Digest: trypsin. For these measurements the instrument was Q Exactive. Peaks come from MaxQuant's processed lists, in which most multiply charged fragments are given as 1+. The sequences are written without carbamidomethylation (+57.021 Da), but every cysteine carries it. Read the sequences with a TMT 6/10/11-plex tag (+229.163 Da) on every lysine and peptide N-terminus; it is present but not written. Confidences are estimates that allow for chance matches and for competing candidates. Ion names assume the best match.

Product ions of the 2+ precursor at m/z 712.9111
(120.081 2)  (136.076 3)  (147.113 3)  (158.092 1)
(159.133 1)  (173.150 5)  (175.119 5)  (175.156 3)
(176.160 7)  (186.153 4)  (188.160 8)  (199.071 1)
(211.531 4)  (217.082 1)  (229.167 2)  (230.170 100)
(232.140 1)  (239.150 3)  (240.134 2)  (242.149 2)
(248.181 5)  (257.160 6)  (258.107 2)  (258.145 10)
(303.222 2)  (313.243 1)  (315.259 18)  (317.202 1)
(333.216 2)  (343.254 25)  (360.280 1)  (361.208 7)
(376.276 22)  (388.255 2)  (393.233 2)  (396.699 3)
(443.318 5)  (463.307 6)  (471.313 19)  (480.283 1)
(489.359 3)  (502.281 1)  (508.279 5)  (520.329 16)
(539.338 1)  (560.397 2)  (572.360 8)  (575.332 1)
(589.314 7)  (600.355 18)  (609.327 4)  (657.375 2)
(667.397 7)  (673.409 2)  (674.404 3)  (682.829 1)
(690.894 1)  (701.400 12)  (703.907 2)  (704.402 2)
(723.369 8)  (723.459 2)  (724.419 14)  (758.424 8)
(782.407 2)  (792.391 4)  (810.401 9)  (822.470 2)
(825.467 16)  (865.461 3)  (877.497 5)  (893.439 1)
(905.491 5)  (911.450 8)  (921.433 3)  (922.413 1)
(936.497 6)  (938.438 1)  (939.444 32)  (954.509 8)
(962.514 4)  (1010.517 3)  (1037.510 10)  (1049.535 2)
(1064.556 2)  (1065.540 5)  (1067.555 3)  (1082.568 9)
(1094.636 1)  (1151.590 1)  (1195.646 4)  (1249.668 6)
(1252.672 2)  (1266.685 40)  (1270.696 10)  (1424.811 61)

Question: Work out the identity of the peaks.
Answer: 376.276 (y1 +K); 463.307 (y2 +S); 520.329 (y3 +G); 667.397 (y4 +F); 724.419 (y5 +G); 825.467 (y6 +T); 954.509 (y7 +E); 1082.568 (y8 +Q); 343.254 (b1 +L); 471.313 (b2 +Q); 600.355 (b3 +E); 701.400 (b4 +T); 758.424 (b5 +G); 905.491 (b6 +F); 962.514 (b7 +G); 936.497 (y7-H2O); 1064.556 (y8-H2O); 1065.540 (y8-NH3); 315.259 (a1); 443.318 (a2); 572.360 (a3); 673.409 (a4); 877.497 (a6); 703.907 (precursor-H2O++); 704.402 (precursor-NH3++); 1424.811 (precursor); 120.081 (immonium F); 230.170 (whole tag)

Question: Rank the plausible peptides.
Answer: LQETGFGSK
Assignment confidence: 0.99
Not ruled out: none close